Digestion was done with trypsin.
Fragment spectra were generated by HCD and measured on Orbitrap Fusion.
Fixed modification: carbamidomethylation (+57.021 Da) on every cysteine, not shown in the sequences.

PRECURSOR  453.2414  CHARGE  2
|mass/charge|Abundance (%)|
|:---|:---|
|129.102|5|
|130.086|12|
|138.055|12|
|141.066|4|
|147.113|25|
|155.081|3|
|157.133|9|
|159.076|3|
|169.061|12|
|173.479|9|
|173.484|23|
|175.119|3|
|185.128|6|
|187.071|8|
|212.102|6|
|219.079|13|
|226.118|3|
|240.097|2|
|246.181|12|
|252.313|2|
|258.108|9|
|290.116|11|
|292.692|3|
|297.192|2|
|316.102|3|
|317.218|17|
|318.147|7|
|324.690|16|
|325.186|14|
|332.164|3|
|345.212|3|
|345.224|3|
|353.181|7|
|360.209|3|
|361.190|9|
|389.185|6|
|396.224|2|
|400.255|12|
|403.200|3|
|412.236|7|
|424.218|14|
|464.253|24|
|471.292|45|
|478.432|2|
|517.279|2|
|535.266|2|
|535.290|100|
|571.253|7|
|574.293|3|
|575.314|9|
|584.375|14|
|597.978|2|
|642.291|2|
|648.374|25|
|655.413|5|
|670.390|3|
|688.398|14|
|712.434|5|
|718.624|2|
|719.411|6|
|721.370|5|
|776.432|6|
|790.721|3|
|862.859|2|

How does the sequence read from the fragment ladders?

The precursor has m/z 453.2414 and charge 2+, which gives a neutral mass of 904.468 Da.

y ions read from the C-terminal end; the starting point is water plus a proton (19.018):
y1 147.113: +128.095 = K
y2 246.181: +99.068 = V
y3 317.218: +71.037 = A
y4 464.253: +147.035 = M(+15.99)
y5 535.290: +71.037 = A
y6 648.374: +113.084 = L/I
y7 719.411: +71.037 = A
y8 776.432: +57.021 = G
Intact peptide (MH+) less the final y ion: 129.04 = E

The b-ion series, read from the N-terminus, with a start of 1.007 (one proton):
b(n) 187.071: +186.064 = a gap that could be W, or A + D, or E + G
b(n) 258.108: +71.037 = A

Peptide matched to the spectrum: EGALAM[Oxidation]AVK, computed mass 904.469 Da. Telling L from I takes more than these masses.

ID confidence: 99%
Identified fragments:
- y1-18, 129.10
- y1-17, 130.09
- y1, 147.11
- AL-28 internal, 157.13
- a2, 159.08
- b2-18, 169.06
- AL internal, 185.13
- b2, 187.07
- AM[Oxidation] internal, 219.08
- b3-18, 240.10
- y2, 246.18
- b3, 258.11
- AM[Oxidation]A internal, 290.12
- y6-64(2+), 292.69
- y3, 317.22
- M[Oxidation]AV internal, 318.15
- y6(2+), 324.69
- LAM[Oxidation] internal, 332.16
- b4-18, 353.18
- y7(2+), 360.21
- AM[Oxidation]AV internal, 389.19
- y4-64, 400.26
- ALAM[Oxidation] internal, 403.20
- b5-18, 424.22
- y4, 464.25
- y5-64, 471.29
- y5, 535.29
- b6-18, 571.25
- y6-64, 584.38
- b7-18, 642.29
- y6, 648.37
- y7-64, 655.41
- y8-64, 712.43
- y7, 719.41
- y8, 776.43